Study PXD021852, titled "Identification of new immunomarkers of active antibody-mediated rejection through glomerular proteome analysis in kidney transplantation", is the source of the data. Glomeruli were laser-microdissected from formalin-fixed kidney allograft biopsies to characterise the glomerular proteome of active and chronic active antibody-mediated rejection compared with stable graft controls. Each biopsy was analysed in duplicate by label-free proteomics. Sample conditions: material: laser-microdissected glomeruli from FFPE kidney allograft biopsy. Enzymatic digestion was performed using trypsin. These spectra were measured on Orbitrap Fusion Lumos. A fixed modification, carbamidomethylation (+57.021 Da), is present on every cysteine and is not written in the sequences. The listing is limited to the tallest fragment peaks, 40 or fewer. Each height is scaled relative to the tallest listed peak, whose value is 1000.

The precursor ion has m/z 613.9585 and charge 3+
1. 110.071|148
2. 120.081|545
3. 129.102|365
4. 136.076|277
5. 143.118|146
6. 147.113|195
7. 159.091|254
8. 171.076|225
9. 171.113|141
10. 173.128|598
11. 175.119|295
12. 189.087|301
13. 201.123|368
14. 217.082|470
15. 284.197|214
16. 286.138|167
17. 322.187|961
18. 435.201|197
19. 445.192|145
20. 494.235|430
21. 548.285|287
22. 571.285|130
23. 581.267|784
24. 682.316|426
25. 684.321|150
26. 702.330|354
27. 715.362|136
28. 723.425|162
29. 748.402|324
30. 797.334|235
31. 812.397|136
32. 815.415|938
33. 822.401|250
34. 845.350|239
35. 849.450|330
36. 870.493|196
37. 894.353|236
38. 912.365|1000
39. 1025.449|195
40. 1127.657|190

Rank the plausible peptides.
TDLEKDIIS[+27.9949]DTSGDFR
Probability correct: 0.90

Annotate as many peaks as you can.
* 912.37 = y8
* 322.19 = y2
* 815.42 = b7
* 581.27 = y5
* 120.08 = imm F
* 217.08 = b2
* 494.24 = y4
* 682.32 = y6
* 702.33 = b6
* 189.09 = a2
* 175.12 = y1
* 894.35 = y8-H2O
* 797.33 = y7
* 1025.45 = y9
* 684.32 = b6-H2O
* 445.19 = int IS[+27.9949]DT
* 812.40 = y14++

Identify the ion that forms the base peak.
Peak at m/z 912.365, assigned y8: the last 8 residues (SDTSGDFR), charge 1+.